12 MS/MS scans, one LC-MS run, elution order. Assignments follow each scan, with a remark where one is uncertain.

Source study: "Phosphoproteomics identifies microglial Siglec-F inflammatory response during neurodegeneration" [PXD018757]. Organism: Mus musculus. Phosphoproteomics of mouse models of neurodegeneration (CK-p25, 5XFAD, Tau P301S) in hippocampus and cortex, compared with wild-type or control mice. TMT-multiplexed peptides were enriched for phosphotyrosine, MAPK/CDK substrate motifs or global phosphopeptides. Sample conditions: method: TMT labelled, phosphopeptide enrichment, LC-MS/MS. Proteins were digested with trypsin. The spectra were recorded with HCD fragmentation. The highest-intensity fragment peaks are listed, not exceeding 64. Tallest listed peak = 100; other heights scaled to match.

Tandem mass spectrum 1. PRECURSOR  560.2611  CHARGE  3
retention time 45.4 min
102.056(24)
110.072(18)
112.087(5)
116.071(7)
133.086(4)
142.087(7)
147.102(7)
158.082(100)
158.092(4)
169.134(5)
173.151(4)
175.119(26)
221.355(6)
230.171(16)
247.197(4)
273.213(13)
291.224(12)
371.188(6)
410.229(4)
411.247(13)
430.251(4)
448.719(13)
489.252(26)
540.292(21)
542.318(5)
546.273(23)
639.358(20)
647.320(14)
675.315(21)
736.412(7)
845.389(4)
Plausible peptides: {"[TMT6plex]-SGDGEST[Phospho]PVEHVR": 0.95, "[TMT6plex]-SGDGES[Phospho]TPVEHVR": 0.05}
The peaks do not settle the modification site.
Mass error: +3.1 ppm | Intensity explained: 56% | Residues the ladder does not order: S1-D3, S6-T7, H11-V12
Peak annotations (best match):
ion	m/z
y1	175.119
b3	489.252
Imm-E	102.056
b4	546.273
y4	540.292
b5	675.315
y5	639.358
Imm-H	110.072
tag ion	230.171
a5	647.320
y3	411.247
y6	736.412
Imm-R-NH3	112.087
b7-H3PO4	845.389
y7-H3PO4^2	410.229
y1-NH3	158.092

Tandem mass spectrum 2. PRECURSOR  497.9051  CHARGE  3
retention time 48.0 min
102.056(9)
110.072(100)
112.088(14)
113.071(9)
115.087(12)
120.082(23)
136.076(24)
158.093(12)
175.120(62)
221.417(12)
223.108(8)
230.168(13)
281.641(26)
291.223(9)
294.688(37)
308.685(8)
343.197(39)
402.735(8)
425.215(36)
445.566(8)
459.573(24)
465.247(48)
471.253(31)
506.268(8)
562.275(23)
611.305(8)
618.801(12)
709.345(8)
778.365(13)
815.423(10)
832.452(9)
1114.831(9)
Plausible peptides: {"[TMT6plex]-RTES[Phospho]FHSYR": 0.99}
Mass error: +4.3 ppm | Intensity explained: 68% | Residues the ladder does not order: R1-E3, S7-Y8
Peak annotations:
ion	m/z
Imm-H	110.072
y1	175.120
precursor-H3PO4^3	465.247
b4-H3PO4^2	343.197
y3	425.215
y4^2	281.641
Imm-Y	136.076
Imm-F	120.082
y4	562.275
Imm-R-NH3	112.088
y6-H3PO4	778.365
y1-NH3	158.093
b5-H3PO4	832.452
Imm-E	102.056
b3^2	308.685
y5	709.345

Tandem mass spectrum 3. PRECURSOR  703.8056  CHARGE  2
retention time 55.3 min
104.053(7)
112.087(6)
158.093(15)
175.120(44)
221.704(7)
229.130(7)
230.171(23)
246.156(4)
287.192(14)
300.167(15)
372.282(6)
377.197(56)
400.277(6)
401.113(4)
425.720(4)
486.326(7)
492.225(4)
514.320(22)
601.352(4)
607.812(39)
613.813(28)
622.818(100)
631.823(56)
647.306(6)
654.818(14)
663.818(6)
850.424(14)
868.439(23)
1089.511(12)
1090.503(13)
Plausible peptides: {"[TMT6plex]-GLNSS[Phospho]M[Oxidation]DMAR": 0.90, "[TMT6plex]-GLNS[Phospho]SM[Oxidation]DMAR": 0.10}
The peaks do not settle the modification site.
Mass error: +2.3 ppm | Intensity explained: 42% | Residues the ladder does not order: S5-M6
Peak annotations (best match):
ion	m/z
y3	377.197
y1	175.120
tag ion	230.171
b3	514.320
y1-NH3	158.093
precursor-H3PO4^2	654.818
b1	287.192
y2-NH3	229.130
Imm-M	104.053
a3	486.326
a2	372.282
b2	400.277
Imm-R-NH3	112.087
b4	601.352
y4	492.225
y2	246.156

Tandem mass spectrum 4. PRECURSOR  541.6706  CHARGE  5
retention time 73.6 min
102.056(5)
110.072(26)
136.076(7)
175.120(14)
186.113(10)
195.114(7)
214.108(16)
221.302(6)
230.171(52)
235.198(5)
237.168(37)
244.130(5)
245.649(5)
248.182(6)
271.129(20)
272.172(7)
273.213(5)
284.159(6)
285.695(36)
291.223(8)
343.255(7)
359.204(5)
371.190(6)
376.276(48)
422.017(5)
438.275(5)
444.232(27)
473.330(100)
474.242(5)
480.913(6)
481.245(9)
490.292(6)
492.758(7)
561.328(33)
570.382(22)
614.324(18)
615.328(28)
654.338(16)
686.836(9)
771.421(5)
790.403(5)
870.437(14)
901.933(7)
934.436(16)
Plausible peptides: {"[TMT6plex]-IM[Oxidation]APPERDM[Oxidation]S[Phospho]PPEGDVAPPK[TMT6plex]": 0.90}
Mass error: +4.1 ppm | Intensity explained: 51% | Residues the ladder does not order: P4-A17
Peak annotations:
ion	m/z
y2	473.330
tag ion	230.171
y1	376.276
y2^2	237.168
y3^2	285.695
b3	561.328
y3	570.382
b1	343.255
internal PP	195.114
b2	490.292
Imm-E	102.056

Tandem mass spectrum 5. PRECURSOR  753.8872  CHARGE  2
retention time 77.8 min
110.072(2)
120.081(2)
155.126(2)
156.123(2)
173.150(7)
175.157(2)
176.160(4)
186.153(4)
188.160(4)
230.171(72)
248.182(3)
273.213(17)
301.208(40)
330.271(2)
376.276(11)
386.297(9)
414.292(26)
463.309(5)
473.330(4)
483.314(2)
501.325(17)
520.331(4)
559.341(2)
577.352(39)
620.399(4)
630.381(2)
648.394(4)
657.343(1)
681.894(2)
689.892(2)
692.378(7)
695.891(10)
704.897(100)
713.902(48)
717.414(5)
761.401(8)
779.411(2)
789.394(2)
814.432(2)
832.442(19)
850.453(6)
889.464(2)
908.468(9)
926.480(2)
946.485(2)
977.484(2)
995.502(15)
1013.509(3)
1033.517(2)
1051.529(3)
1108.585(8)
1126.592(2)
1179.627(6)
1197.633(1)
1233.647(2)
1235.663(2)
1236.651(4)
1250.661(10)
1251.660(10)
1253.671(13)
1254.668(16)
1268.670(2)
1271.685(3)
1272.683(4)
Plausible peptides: {"[TMT6plex]-ALSFS[Phospho]DGGSK[TMT6plex]": 0.98}
Mass error: +4.4 ppm | Intensity explained: 69% | Residues the ladder does not order: none
Peak annotations:
ion	m/z
precursor-H3PO4^2	704.897
tag ion	230.171
b1	301.208
y4	577.352
b2	414.292
b6-H3PO4	832.442
b3	501.325
a1	273.213
y8-H3PO4	995.502
y1	376.276
a2	386.297
y7-H3PO4	908.468
y6-H3PO4	761.401
y9-H3PO4	1108.585
y5	692.378
y2	463.309
b5-H3PO4	717.414
a3	473.330
y3	520.331
a4	620.399
b4	648.394
b3-H2O	483.314
b9-H3PO4	1033.517
Imm-F	120.081
b8-H3PO4	946.485
b7-H3PO4	889.464
y4-H2O	559.341
b4-H2O	630.381

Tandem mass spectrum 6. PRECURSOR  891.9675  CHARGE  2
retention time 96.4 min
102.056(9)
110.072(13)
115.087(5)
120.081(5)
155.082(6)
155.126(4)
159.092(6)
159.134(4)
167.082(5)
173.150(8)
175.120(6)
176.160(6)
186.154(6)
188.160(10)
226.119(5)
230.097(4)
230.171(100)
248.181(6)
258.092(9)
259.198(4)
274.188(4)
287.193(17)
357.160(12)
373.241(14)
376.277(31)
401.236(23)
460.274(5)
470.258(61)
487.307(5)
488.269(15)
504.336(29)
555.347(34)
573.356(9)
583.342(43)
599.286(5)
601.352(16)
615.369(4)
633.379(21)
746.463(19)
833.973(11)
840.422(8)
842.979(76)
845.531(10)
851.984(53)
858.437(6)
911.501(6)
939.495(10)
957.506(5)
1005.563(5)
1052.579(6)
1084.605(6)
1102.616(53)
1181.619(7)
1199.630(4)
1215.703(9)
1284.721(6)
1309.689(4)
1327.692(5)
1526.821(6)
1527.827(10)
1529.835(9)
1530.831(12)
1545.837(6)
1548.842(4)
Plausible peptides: {"[TMT6plex]-GNS[Phospho]LPC[Carbamidomethyl]VLEQK[TMT6plex]": 0.99}
Mass error: +2.9 ppm | Intensity explained: 66% | Residues the ladder does not order: none
Peak annotations:
ion	m/z
tag ion	230.171
precursor-H3PO4^2	842.979
b3-H3PO4	470.258
y7	1102.616
b4-H3PO4	583.342
y1	376.277
y2	504.336
b2	401.236
y3	633.379
y4	746.463
b1	287.193
a2	373.241
internal PC[Carbamidomethyl]V	357.160
y5	845.531
b7-H3PO4	939.495
internal PC[Carbamidomethyl]	258.092
y8	1215.703
Imm-E	102.056
b6-H3PO4	840.422
b9-H3PO4	1181.619
b8-H3PO4	1052.579
y9-H3PO4	1284.721
y7-H2O	1084.605
y6	1005.563
y2-NH3	487.307
internal PC[Carbamidomethyl]VLE	599.286
y3-H2O	615.369
b10-H3PO4	1309.689
internal PC[Carbamidomethyl]-CO	230.097
a1	259.198

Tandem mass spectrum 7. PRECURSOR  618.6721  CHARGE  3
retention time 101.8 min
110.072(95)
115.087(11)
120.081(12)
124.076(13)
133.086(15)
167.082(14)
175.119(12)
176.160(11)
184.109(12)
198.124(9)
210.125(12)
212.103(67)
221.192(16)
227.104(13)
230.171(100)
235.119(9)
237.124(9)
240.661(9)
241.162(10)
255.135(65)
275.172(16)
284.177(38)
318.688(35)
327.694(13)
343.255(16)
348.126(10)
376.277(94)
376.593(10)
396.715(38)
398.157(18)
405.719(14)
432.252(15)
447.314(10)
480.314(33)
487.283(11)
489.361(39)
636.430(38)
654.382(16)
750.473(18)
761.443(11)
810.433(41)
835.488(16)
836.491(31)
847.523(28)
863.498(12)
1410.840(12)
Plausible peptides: {"[TMT6plex]-LHSSSS[Phospho]VPNFLK[TMT6plex]": 0.55, "[TMT6plex]-LHSSS[Phospho]SVPNFLK[TMT6plex]": 0.30, "[TMT6plex]-LHS[Phospho]SSSVPNFLK[TMT6plex]": 0.05}
The peaks do not settle the modification site.
Peak annotations (best match):
ion	m/z
tag ion	230.171
Imm-H	110.072
y1	376.277
internal PN	212.103
b6-H3PO4	810.433
y2	489.361
y3	636.430
b3^2	284.177
b4-H2O^2	318.688
b2	480.314
y5	847.523
y4	750.473
b4	654.382
b3-H2O^2	275.172
b1	343.255
b6-H3PO4^2	405.719
b4^2	327.694
internal PN-CO	184.109
Imm-F	120.081
b2^2	240.661

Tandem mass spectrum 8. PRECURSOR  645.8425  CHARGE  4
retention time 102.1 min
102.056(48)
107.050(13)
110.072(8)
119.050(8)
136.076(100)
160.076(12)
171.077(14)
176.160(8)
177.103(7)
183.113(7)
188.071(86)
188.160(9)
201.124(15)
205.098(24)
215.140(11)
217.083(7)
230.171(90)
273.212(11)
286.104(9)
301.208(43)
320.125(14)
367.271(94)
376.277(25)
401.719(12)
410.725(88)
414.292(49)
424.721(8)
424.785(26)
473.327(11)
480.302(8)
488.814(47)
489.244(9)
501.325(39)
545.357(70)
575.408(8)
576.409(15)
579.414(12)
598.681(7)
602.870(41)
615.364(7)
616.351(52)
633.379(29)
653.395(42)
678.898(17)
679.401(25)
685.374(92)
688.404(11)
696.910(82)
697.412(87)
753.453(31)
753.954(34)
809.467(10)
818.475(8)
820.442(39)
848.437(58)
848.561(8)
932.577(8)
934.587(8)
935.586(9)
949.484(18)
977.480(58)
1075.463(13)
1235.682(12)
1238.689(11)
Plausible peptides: {"[TMT6plex]-ALSDS[Phospho]YELSTDLQDK[TMT6plex]K[TMT6plex]": 0.99}
Mass error: +2.7 ppm | Intensity explained: 69% | Residues the ladder does not order: S5-E7
Peak annotations:
ion	m/z
Imm-Y	136.076
y2^2	367.271
b5-H3PO4	685.374
tag ion	230.171
y8^2 iso1	697.412
y8^2	696.910
y5^2	545.357
b7-H3PO4	977.480
b6-H3PO4	848.437
b4	616.351
b2	414.292
Imm-E	102.056
y4^2	488.814
b1	301.208
y7^2	653.395
y6^2	602.870
b3	501.325
y9^2 iso1	753.954
y9^2	753.453
y3^2	424.785
y1	376.277
internal LS	201.124
b7	1075.463
a1	273.212
a3	473.327
y8-NH3^2	688.404
y10-NH3^2	809.467
y3	848.561
y4-NH3^2	480.302
internal LS-H2O	183.113
internal TD	217.083

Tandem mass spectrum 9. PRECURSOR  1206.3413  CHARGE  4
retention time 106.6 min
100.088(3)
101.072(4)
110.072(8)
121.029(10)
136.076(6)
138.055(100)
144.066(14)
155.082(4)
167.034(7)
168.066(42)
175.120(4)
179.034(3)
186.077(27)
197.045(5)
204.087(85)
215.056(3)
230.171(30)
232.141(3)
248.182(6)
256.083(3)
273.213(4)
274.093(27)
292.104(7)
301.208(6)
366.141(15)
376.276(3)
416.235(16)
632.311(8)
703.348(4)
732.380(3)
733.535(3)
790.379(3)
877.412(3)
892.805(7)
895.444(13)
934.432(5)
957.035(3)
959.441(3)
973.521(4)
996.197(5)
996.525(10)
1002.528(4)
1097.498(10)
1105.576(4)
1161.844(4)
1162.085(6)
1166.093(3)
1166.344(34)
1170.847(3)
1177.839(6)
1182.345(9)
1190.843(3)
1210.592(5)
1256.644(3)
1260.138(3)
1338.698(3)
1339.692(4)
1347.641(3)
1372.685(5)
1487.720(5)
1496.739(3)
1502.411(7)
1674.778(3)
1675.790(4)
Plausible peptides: {"[TMT6plex]-ADSEASSGPLLDDK[TMT6plex]ASSK[TMT6plex]NDLQS[Phospho]PTEHISDYGFGGVM[Oxidation]GR": 0.40, "[TMT6plex]-ADSEASSGPLLDDK[TMT6plex]ASSK[TMT6plex]NDLQSPTEHIS[Phospho]DYGFGGVM[Oxidation]GR": 0.30, "[TMT6plex]-ADSEASSGPLLDDK[TMT6plex]ASSK[TMT6plex]NDLQSPT[Phospho]EHISDYGFGGVM[Oxidation]GR": 0.10}
The peaks do not settle the modification site.
Peak annotations (best match):
ion	m/z
tag ion	230.171
b2	416.235
y9-CH4SO	895.444
y11-CH4SO	1097.498
b4	632.311
Imm-H	110.072
b20^3	892.805
Imm-Y	136.076
b1	301.208
b8	934.432
b12	1372.685
b13	1487.720
y12-CH4SO	1210.592
y1	175.120
Imm-Q	101.072
a1	273.213
b5	703.348
b6	790.379
y8-CH4SO	732.380
y9	959.441
b20^2	1338.698
y2	232.141
b7	877.412
y13-CH4SO	1347.641

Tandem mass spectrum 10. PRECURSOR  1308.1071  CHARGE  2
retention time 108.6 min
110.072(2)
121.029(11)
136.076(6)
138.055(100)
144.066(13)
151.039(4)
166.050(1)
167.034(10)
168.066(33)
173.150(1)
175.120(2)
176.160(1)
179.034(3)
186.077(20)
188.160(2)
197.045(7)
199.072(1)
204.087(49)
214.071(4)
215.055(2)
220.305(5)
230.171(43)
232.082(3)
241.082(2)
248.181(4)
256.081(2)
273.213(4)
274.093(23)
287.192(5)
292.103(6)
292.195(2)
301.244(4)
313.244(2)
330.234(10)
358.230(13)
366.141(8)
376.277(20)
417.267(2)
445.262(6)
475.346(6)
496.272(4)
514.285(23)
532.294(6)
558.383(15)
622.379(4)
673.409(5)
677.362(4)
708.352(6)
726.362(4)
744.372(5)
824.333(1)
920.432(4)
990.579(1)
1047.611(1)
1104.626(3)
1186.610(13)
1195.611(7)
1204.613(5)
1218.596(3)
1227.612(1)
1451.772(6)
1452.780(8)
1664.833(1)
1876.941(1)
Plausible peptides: {"[TMT6plex]-GASSPDM[Oxidation]EPSY[Phospho]GGGLFDM[Oxidation]VK[TMT6plex]": 0.50, "[TMT6plex]-GASSPDM[Oxidation]EPS[Phospho]YGGGLFDM[Oxidation]VK[TMT6plex]": 0.35}
The peaks do not settle the modification site.
Peak annotations (best match):
ion	m/z
tag ion	230.171
b4-H2O	514.285
y1	376.277
y3-CH4SO	558.383
b2	358.230
a2	330.234
y2	475.346
b3	445.262
Imm-Y	136.076
b4	532.294
b1	287.192
y4-CH4SO	673.409
b6	744.372
b6-H2O	726.362
y3	622.379
y9-CH4SO	1104.626
a3	417.267
y8-CH4SO	1047.611
y7-CH4SO	990.579

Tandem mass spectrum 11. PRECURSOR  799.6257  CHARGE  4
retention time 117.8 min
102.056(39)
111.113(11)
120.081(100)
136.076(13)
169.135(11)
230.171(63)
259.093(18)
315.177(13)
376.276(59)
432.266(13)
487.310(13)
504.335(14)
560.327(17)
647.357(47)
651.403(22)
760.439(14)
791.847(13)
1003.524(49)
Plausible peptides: {"[TMT6plex]-TTQSLQDFPVADS[Phospho]EEEAEEEFQK[TMT6plex]": 0.90}
Mass error: +4.7 ppm | Intensity explained: 88% | Residues the ladder does not order: T1-T2, Q6-D7, F8-E20
Peak annotations:
ion	m/z
Imm-F	120.081
tag ion	230.171
y1	376.276
b7	1003.524
b4	647.357
Imm-E	102.056
y3	651.403
internal EE	259.093
b3	560.327
b5	760.439
y2	504.335
b2	432.266
y2-NH3	487.310

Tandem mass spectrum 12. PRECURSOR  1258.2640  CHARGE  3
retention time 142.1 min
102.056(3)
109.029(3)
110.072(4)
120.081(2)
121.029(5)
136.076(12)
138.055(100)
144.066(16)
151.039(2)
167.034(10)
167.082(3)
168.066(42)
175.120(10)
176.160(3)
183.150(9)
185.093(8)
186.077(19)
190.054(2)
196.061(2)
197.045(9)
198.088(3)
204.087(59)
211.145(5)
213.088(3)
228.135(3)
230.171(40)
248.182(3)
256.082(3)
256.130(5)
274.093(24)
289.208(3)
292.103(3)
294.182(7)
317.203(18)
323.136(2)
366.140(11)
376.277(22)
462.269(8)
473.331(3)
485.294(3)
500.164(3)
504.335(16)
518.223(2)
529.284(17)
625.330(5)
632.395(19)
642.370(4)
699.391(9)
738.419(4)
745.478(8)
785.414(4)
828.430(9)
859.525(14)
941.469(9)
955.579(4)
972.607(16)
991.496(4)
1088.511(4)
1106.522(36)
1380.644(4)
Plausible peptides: {"[TMT6plex]-SPDLGEYDPLTQADSDES[Phospho]EDDLVLNLQQK[TMT6plex]": 0.35, "[TMT6plex]-SPDLGEYDPLTQADS[Phospho]DESEDDLVLNLQQK[TMT6plex]": 0.30, "[TMT6plex]-SPDLGEYDPLT[Phospho]QADSDESEDDLVLNLQQK[TMT6plex]": 0.25}
The peaks do not settle the modification site.
Peak annotations (best match):
ion	m/z
tag ion	230.171
b8	1106.522
y1	376.277
y3	632.395
b1	317.203
b3	529.284
y2	504.335
y6	972.607
y5	859.525
Imm-Y	136.076
b6	828.430
b5	699.391
y4	745.478
b4	642.370
y6-NH3	955.579
b7	991.496
b8-H2O	1088.511
a1	289.208
Imm-E	102.056